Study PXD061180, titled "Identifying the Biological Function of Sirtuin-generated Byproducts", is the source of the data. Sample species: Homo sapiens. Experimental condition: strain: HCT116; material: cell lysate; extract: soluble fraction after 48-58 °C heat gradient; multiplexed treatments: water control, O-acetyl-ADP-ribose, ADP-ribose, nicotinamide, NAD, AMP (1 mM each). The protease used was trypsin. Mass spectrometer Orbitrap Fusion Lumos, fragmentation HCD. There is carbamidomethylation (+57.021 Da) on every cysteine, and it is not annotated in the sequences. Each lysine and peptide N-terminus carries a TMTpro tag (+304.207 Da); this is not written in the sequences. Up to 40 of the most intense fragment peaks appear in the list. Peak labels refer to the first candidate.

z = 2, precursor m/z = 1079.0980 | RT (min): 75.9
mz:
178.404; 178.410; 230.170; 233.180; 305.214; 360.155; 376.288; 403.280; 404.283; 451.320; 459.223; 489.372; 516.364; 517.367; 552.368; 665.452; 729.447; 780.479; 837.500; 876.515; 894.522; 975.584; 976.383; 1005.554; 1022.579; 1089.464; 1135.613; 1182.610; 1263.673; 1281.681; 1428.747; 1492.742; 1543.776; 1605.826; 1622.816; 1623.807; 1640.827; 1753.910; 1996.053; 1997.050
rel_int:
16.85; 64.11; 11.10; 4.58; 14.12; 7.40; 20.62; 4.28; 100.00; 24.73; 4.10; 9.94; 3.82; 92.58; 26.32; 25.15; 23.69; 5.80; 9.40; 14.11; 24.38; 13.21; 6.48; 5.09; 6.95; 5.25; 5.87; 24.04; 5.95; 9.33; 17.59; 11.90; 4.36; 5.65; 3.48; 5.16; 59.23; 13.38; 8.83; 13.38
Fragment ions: 404.283 = b1; 517.367 = b2; 1640.827 = y12; 552.368 = y2; 665.452 = y3; 451.320 = y1; 894.522 = y6; 1182.610 = y8; 729.447 = b4; 376.288 = a1; 1428.747 = y10; 305.214 = tag ion; 876.515 = b5; 1753.910 = y13; 975.584 = b6; 1492.742 = b11; 489.372 = a2; 837.500 = y5; 1281.681 = y9; 360.155 = int. PDF; 1022.579 = y7; 1263.673 = b8; 1135.613 = b7; 780.479 = y4; 1605.826 = b12; 1623.807 = y12-17; 1005.554 = y7-17; 1543.776 = y11; 459.223 = int. PDFV; 1622.816 = y12-18
Putative peptide: VIPDFVCQGGDITK
Match confidence: firm
Elemental formula: C84[13C]14H159N19[15N]4O28S
Calculated monoisotopic mass: 2156.1797 Da
Precursor mass error: +0.8 ppm
Intensity explained: 81%
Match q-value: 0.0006